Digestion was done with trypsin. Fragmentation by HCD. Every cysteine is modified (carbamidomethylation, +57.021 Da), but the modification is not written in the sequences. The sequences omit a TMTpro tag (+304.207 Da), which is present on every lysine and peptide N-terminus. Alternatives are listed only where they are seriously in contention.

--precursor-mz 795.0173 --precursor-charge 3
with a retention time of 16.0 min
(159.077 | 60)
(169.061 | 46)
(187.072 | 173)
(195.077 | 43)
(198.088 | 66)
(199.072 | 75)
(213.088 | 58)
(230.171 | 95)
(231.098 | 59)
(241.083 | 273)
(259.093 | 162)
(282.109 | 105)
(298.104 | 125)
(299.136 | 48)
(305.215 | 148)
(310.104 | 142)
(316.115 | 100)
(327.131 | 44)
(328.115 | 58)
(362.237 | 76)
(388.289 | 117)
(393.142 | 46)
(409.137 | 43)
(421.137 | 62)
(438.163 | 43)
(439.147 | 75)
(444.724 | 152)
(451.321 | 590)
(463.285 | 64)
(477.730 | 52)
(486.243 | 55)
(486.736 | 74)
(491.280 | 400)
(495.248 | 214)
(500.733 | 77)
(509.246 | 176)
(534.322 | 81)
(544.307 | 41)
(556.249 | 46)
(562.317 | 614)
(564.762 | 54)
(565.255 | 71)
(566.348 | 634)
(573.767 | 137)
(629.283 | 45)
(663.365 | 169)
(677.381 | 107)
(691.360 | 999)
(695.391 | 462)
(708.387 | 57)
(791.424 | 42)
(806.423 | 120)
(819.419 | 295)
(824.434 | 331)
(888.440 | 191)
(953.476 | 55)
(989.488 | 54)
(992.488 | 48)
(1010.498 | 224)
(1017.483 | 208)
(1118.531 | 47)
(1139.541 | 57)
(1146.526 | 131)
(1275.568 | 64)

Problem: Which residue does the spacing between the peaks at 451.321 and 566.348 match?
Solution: Taking the difference yields 115.027, in agreement with aspartate (D), residue mass 115.027.

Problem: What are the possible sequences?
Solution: GEAEQS[+79.9663]EEEGEEEDK
Conf.: 99%

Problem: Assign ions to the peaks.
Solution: 451.32: y1 +K; 566.35: y2 +D; 695.39: y3 +E; 824.43: y4 +E; 953.48: y5 +E; 1010.50: y6 +G; 1139.54: y7 +E; 362.24: b1 +G; 491.28: b2 +E; 562.32: b3 +A; 691.36: b4 +E; 819.42: b5 +Q; 677.38: y3-H2O; 806.42: y4-H2O; 992.49: y6-H2O; 544.31: b3-H2O; 888.44: b6-H3PO4; 1017.48: b7-H3PO4; 1146.53: b8-H3PO4; 1275.57: b9-H3PO4; 463.29: a2; 534.32: a3; 663.37: a4; 791.42: a5; 159.08: int(EG-CO); 169.06: int(EG-H2O); 187.07: int(EG); 231.10: int(EE-CO); 241.08: int(EE-H2O); 259.09: int(EE); 298.10: int(EEG-H2O); 316.12: int(EEG); 305.22: whole tag

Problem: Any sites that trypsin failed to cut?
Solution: None.

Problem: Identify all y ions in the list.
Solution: y1, y2, y3, y4, y5, y6 and y7.